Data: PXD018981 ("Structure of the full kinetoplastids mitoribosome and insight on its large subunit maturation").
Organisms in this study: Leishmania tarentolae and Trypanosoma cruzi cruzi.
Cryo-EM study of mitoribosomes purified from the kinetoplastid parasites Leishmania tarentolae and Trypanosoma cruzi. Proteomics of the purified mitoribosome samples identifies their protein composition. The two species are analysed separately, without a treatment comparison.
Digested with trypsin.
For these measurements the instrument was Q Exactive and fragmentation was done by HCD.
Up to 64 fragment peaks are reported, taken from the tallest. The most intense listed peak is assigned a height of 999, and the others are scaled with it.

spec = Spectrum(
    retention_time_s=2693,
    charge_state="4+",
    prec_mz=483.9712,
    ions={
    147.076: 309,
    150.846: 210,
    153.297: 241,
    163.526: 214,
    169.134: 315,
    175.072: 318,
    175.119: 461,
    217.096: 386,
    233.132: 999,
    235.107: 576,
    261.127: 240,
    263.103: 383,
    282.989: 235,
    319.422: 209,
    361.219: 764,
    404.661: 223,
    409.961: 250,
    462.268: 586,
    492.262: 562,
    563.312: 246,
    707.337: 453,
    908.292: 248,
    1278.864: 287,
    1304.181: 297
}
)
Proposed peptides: {"FDSSTSEHHDVGATTSVR": "90%"}
Mods: none | Elemental formula: C79H121N25O32 | Monoisotopic mass: 1931.8609 Da | Share of listed intensity explained: 33% | Protein match: tRNA pseudouridine synthase A-like protein (LtaPh_1909300, A0A640KFM5) | Location: 97-114 | Taxon: Leishmania tarentolae | Observed mass: 1931.856 Da | Stretches of unproven order: F1-D2, S3-A13, S16-V17
Marked peaks: 175.12: y1 | 235.11: a2 | 263.10: b2 | 361.22: y3 | 462.27: y4 | 563.31: y5